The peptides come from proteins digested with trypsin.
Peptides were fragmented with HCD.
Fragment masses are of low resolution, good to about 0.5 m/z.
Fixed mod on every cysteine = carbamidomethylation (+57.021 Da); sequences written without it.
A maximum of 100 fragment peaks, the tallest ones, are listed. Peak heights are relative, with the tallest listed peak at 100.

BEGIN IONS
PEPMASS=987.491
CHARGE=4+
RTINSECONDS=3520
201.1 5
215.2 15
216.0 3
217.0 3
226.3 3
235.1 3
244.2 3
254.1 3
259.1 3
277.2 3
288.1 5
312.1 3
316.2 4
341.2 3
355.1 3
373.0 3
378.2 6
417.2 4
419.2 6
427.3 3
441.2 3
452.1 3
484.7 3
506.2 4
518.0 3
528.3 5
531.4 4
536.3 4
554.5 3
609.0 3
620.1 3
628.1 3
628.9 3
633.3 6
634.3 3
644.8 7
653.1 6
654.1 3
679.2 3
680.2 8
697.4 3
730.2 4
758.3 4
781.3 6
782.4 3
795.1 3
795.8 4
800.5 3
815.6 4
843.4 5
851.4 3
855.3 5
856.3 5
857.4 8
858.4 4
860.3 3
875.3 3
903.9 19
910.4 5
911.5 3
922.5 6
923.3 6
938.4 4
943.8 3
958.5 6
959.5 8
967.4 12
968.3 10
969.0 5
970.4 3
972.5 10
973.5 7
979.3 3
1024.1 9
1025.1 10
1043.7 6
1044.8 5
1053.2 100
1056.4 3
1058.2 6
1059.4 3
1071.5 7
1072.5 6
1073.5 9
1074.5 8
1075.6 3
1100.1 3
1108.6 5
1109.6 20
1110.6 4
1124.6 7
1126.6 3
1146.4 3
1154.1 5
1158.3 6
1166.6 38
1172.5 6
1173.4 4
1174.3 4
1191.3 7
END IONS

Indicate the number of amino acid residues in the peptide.
33 residues long.

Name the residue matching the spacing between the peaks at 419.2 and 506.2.
A difference of 87.0 is observed; it matches serine (S), residue mass 87.0.

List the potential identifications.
{"TIYVRPLEVTDAEENLGLQSENRDFFEQFSMIR": "confident, 99%"}

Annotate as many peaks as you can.
215.2 → b2
288.1 → y2
378.2 → b3
419.2 → y3
506.2 → y4
633.3 → b5
634.3 → b5 iso1
781.3 → y6
782.4 → y6 iso1
843.4 → b7
910.4 → y7
911.5 → y7 iso1
967.4 → y15(2+)
972.5 → b8
973.5 → b8 iso1
1024.1 → y16(2+)
1073.5 → y27(3+)